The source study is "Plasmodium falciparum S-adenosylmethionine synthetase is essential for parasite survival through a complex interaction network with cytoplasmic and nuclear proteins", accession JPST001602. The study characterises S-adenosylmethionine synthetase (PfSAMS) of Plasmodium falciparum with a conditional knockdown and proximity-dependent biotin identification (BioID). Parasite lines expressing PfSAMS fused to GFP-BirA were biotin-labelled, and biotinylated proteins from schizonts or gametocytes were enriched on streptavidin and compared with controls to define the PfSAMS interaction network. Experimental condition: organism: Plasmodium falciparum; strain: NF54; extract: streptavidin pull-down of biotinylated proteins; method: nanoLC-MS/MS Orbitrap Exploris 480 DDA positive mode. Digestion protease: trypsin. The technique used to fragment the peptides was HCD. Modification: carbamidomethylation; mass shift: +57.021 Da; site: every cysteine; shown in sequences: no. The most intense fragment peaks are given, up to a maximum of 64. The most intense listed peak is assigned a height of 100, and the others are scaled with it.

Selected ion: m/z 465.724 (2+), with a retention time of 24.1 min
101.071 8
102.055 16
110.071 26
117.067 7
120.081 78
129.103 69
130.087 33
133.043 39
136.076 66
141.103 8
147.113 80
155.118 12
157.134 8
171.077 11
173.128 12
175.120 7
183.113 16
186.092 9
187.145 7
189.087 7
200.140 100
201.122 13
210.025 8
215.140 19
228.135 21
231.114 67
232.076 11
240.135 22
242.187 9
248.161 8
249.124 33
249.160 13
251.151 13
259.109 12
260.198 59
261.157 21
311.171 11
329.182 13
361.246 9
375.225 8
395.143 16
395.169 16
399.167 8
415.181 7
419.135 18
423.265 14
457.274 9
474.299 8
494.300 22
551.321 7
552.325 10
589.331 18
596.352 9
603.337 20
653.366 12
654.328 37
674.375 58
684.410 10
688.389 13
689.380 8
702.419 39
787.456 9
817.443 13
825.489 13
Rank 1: EFCAYIK (prob. 99%)
Formula: C43H63N9O12S; Backbone bonds with an ion: 5 of 6; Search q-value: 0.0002; Precursor neutral mass: 929.433 Da
Assigned peaks: 147.11: y1 +K, 260.20: y2 +I, 423.27: y3 +Y, 494.30: y4 +A, 654.33: y5 +C, 129.10: y1-H2O, 130.09: y1-NH3, 242.19: y2-H2O, 259.11: b2-H2O, 419.14: b3-H2O, 102.06: a1, 249.12: a2, 120.08: imm F, 133.04: imm C(cam), 136.08: imm Y